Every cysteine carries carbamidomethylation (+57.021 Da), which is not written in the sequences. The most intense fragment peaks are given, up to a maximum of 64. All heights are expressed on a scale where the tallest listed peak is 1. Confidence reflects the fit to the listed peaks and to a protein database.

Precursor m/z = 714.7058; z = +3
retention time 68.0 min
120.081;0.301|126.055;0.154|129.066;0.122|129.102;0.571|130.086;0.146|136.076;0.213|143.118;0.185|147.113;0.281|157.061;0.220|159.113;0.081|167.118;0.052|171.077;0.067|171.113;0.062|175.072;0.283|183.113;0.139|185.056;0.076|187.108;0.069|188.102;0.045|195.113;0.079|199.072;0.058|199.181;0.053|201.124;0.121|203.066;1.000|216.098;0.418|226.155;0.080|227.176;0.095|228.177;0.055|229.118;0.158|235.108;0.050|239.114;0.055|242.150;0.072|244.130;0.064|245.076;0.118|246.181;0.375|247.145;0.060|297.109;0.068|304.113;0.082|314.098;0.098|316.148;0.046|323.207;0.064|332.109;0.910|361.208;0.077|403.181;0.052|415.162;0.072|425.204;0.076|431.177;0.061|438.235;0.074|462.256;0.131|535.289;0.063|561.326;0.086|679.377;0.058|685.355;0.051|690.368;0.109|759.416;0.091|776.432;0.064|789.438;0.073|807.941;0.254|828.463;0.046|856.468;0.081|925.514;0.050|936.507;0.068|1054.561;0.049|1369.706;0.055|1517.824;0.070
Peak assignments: 147.11 = y(1), 246.18 = y(2), 361.21 = y(3), 462.26 = y(4), 561.33 = y(5), 690.37 = y(6), 789.44 = y(7), 936.51 = y(8), 1517.82 = y(13), 759.42 = y(13)++, 807.94 = y(14)++, 856.47 = y(15)++, 203.07 = b(2), 332.11 = b(3), 431.18 = b(4), 129.10 = y(1)-H2O, 130.09 = y(1)-NH3, 185.06 = b(2)-H2O, 314.10 = b(3)-H2O, 175.07 = a(2), 304.11 = a(3), 403.18 = a(4), 167.12 = PP-CO internal, 183.11 = VT-H2O internal, 195.11 = PP internal, 201.12 = VT internal, 226.16 = PK internal, 229.12 = EV internal, 242.15 = LQ internal, 244.13 = KD internal, 245.08 = DE internal, 247.15 = FV internal, 316.15 = VTD internal, 323.21 = PPK internal, 438.24 = PPKD internal, 535.29 = PPPKD internal, 679.38 = PPKDLQ internal, 120.08 = F immonium
Possible sequences: {"SDEVPPPKDLQFVEVTDVK": 0.99}
Mods: none
Calculated mass: 2141.0892 Da
Bond coverage: 13 of 18
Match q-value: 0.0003
Observed mass: 2141.096 Da
Order taken from the database: S1-D2, P7-Q11

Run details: The digest was prepared with trypsin. Acquisition details: instrument Q Exactive, fragmentation HCD.